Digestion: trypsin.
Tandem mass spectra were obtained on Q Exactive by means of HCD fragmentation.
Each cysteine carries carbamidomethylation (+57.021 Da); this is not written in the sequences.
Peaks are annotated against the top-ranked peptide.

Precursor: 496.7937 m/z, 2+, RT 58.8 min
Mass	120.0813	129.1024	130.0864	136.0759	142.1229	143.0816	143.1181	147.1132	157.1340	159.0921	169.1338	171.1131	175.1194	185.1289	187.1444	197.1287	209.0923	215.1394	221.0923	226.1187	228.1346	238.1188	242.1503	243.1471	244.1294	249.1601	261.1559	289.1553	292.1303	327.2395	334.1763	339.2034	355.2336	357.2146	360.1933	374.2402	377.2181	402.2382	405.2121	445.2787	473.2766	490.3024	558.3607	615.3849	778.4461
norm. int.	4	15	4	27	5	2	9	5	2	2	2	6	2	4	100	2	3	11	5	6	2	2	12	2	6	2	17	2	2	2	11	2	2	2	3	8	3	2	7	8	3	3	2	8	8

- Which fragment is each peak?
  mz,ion
147.11,y1
261.16,y2
374.24,y3
445.28,y4
558.36,y5
615.38,y6
778.45,y7
215.14,b2
129.10,y1-H2O
130.09,y1-NH3
243.15,y2-H2O
244.13,y2-NH3
357.21,y3-NH3
197.13,b2-H2O
360.19,b3-H2O
187.14,a2
143.12,int. GL-CO
157.13,int. LA-CO
171.11,int. GL
185.13,int. LA
221.09,int. YG
228.13,int. LN
242.15,int. GLA
334.18,int. LYG
355.23,int. GLAL
405.21,int. YGLA
136.08,Imm-Y

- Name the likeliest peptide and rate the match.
  TLYGLALNK
Probability correct: 99%

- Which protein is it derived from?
  Protochlamydia outer membrane protein domain-containing protein (TDE_0981, Q73P18), residues 122 to 130.

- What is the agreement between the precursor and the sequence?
  The calculated m/z equals 496.7924; accordingly, the error equals +2.6 ppm.